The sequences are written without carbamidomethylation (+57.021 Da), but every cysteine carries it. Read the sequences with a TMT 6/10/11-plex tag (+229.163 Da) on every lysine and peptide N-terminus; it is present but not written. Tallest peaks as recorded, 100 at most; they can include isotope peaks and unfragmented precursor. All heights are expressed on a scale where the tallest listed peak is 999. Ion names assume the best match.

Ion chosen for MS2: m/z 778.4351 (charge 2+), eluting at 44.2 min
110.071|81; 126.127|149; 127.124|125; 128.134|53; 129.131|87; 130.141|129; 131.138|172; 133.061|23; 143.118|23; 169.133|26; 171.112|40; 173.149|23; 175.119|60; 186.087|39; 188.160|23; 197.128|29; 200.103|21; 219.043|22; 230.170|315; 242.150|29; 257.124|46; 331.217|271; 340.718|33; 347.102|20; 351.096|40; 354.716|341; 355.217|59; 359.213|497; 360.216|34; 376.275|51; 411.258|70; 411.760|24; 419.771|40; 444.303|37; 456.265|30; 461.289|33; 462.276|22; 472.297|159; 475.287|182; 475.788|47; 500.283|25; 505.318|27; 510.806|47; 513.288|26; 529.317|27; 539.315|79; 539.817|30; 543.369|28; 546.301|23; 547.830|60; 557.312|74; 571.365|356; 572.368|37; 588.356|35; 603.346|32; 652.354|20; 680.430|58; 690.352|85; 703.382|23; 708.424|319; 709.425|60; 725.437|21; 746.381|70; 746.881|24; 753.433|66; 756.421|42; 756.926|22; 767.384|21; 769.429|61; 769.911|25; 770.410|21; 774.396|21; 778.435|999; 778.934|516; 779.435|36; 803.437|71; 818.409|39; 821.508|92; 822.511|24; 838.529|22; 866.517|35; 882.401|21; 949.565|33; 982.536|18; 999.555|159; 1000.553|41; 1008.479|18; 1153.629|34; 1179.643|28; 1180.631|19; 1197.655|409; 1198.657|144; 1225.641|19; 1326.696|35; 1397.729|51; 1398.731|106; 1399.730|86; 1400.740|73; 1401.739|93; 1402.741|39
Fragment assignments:
ion	m/z
y1	175.119
y6	546.301
y8	690.352
y9	803.437
y11	999.555
y11++	500.283
y13	1197.655
b1	359.213
b2	456.265
b3	557.312
b5	753.433
b6	866.517
y11-NH3	982.536
y13-H2O	1179.643
y13-NH3	1180.631
a1	331.217
a3	529.317
a5	725.437
precursor-H2O++	769.429
precursor++	778.435
int TPVL	411.258
tag ion	230.170
tag reporter	126.127
tag reporter	127.124
tag reporter	128.134
tag reporter	129.131
tag reporter	130.141
tag reporter	131.138
b1 13C	360.216
precursor++ 13C	778.934
precursor++ 13C2	779.435
y11 13C	1000.553
y13 13C	1198.657
Candidate: EPTPVLGSGASVGR (99%)
Modifications: only the fixed ones; Monoisotopic mass: 1554.8569 Da; Precursor error: -0.8 ppm; Cleavages seen: 7 of 13; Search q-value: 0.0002; Taxon: Mus musculus; Residues whose order the peaks leave open: P4-V5, G7-S8, G9-G13

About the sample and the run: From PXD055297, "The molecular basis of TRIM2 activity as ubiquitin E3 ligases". Organisms in this study: Homo sapiens and Mus musculus. Sample conditions: method: TMT isobaric labelling, high pH reversed-phase fractionation, nanoLC-MS/MS DDA; fraction: fraction 7. Digestion was done with trypsin. Ion dissociation was performed by HCD.